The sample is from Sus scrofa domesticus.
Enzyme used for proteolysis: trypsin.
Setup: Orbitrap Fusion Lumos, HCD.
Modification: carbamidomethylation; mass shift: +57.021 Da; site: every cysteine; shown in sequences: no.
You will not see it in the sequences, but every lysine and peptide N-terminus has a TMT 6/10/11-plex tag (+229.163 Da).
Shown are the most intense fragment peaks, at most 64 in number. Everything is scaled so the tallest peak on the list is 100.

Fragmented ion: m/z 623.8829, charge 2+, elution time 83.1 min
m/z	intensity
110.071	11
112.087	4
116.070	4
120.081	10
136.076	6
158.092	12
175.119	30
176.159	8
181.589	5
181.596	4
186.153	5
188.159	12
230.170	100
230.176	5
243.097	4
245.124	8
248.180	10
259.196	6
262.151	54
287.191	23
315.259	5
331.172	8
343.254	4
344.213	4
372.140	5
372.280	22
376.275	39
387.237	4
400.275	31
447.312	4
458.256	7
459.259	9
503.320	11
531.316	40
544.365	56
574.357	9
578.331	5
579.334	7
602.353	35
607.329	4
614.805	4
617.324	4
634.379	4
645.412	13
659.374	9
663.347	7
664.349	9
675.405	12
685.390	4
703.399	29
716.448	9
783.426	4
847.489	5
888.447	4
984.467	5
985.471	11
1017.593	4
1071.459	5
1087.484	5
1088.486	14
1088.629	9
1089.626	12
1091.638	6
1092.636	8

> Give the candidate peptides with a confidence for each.
GLMATPAK, probability 0.99

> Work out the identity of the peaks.
230.170 is whole tag | 259.196 is a1 | 287.191 is b1 | 372.280 is a2 | 376.275 is y1 | 400.275 is b2 | 447.312 is y2 | 503.320 is a3 | 531.316 is b3 | 544.365 is y3 | 574.357 is a4 | 602.353 is b4 | 645.412 is y4 | 675.405 is a5 | 685.390 is b5-H2O | 703.399 is b5 | 716.448 is y5 | 847.489 is y6

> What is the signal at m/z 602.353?
m/z: 602.353 | Ion: b4 | Description: the first 4 residues (GLMA), charge 1+

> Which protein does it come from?
Myeloperoxidase (MPO, K7GRV6), residues 535 to 542 (not unique: other genes encoding it, 19).